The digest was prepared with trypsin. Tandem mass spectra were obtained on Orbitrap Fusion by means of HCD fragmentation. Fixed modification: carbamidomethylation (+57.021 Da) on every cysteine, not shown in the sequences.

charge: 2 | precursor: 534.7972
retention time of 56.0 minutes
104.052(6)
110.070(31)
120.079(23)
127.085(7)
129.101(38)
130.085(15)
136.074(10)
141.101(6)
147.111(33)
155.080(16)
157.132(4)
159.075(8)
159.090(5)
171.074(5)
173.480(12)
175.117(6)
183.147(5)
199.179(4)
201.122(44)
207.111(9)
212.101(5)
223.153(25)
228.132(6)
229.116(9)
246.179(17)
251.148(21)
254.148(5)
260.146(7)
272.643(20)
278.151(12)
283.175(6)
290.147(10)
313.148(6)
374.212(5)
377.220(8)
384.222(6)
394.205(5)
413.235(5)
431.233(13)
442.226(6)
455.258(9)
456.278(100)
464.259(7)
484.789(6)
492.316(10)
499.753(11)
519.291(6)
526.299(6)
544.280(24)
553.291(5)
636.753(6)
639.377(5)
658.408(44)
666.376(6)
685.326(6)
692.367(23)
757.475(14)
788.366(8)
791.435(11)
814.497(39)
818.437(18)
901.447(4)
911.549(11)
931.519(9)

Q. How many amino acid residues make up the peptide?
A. Residues: 9.

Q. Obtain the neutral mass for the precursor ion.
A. 1067.580 Da; that is (m/z − 1.00728) times 2.

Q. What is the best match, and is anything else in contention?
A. HLNVLDVMK - 0.99

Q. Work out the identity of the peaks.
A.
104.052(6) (M immonium)
110.070(31) (H immonium)
120.079(23) (none)
127.085(7) (none)
129.101(38) (y1-H2O)
130.085(15) (y1-NH3)
136.074(10) (none)
141.101(6) (none)
147.111(33) (y1)
155.080(16) (none)
157.132(4) (none)
159.075(8) (none)
159.090(5) (none)
171.074(5) (none)
173.480(12) (none)
175.117(6) (none)
183.147(5) (none)
199.179(4) (none)
201.122(44) (none)
207.111(9) (none)
212.101(5) (none)
223.153(25) (a2)
228.132(6) (none)
229.116(9) (none)
246.179(17) (none)
251.148(21) (b2)
254.148(5) (none)
260.146(7) (none)
272.643(20) (none)
278.151(12) (y2)
283.175(6) (none)
290.147(10) (none)
313.148(6) (none)
374.212(5) (none)
377.220(8) (y3)
384.222(6) (none)
394.205(5) (none)
413.235(5) (none)
431.233(13) (none)
442.226(6) (NVLD internal)
455.258(9) (none)
456.278(100) (none)
464.259(7) (b4)
484.789(6) (none)
492.316(10) (none)
499.753(11) (none)
519.291(6) (none)
526.299(6) (none)
544.280(24) (none)
553.291(5) (none)
636.753(6) (none)
639.377(5) (none)
658.408(44) (none)
666.376(6) (none)
685.326(6) (none)
692.367(23) (b6)
757.475(14) (none)
788.366(8) (none)
791.435(11) (b7)
814.497(39) (none)
818.437(18) (y7)
901.447(4) (none)
911.549(11) (none)
931.519(9) (y8)
Probably mixed in: TGPGVGELIVK [z=2] - 159.075 b2, 246.179 y2, 313.148 b4, 658.408 y6, 757.475 y7, 814.497 y8, 911.549 y9